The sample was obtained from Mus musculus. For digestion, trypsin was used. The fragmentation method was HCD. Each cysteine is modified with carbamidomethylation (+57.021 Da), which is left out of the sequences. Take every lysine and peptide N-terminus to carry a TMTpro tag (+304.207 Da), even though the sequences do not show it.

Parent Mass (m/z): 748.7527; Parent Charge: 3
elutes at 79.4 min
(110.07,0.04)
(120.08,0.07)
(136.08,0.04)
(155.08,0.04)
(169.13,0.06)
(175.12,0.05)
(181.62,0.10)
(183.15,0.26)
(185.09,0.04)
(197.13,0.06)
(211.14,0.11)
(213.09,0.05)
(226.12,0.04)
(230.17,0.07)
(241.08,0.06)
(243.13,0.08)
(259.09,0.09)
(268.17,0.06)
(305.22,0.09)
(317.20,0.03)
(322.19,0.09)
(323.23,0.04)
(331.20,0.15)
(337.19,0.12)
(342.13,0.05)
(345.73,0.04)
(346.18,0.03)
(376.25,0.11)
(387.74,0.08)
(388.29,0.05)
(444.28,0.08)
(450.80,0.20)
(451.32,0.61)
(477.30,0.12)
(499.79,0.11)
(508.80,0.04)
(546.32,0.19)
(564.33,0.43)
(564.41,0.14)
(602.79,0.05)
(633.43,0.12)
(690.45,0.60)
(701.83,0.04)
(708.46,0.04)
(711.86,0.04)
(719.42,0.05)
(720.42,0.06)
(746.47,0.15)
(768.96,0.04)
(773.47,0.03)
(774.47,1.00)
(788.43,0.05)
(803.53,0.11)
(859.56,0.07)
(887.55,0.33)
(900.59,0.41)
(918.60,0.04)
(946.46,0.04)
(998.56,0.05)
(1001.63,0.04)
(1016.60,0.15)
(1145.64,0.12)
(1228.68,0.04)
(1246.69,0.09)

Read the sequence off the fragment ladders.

The neutral mass is 2243.236 Da for the 3+ precursor at m/z 748.7527.

y ladder (C-terminus first), start = water + proton (19.018):
y1 451.32: +432.30 = K(+304.21)
y2 564.41: +113.09 = L/I
y? 788.43: +224.02 = a gap (residues unknown)
y? 998.56: +210.13 = a gap consistent with L/I + P
Last y -> MH+ (whole peptide): 1245.68 = a gap (residues unknown)

b ladder (N-terminus first), start = proton (1.007):
b1 376.25: +375.24 = A with the terminal +304.21
b2 477.30: +101.05 = T
b3 564.33: +87.03 = S
b5 774.47: +210.14 = a gap consistent with L/I + P
b6 887.55: +113.08 = L/I
b7 1016.60: +129.05 = E
b8 1145.64: +129.04 = E
b9 1246.69: +101.05 = T

From these steps alone: ATS[210.14 Da]LEET[210.13 Da][224.02 Da]LK. Leu and Ile weigh the same, so both are written L.

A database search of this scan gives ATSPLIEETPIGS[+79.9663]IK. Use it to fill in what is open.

210.14 Da is PL, whose residues add up to 210.137.
210.13 Da is PI, whose residues add up to 210.137.
224.02 Da is GS[+79.9663], whose residues add up to 224.020.
Whole peptide: calculated 2243.231 Da, measured 2243.236.

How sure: 99%
Identified fragments:
y1: 451.32
y2: 564.41
y4: 788.43
y6: 998.56
y6²⁺: 499.79
b1: 376.25
b2: 477.30
b3: 564.33
b5: 774.47
b6: 887.55
b7: 1016.60
b8: 1145.64
b9: 1246.69
y3-H3PO4: 633.43
y4-H3PO4: 690.45
y4-H3PO4²⁺: 345.73
y5-H3PO4: 803.53
y6-H3PO4: 900.59
y6-H3PO4²⁺: 450.80
y7-H3PO4: 1001.63
b3-H2O: 546.32
b9-H2O: 1228.68
a5: 746.47
a6: 859.56
internal PL-CO: 183.15
internal SP: 185.09
internal PL: 211.14
internal EE-H2O: 241.08
internal IE: 243.13
internal EE: 259.09
internal PIG: 268.17
tag ion: 305.22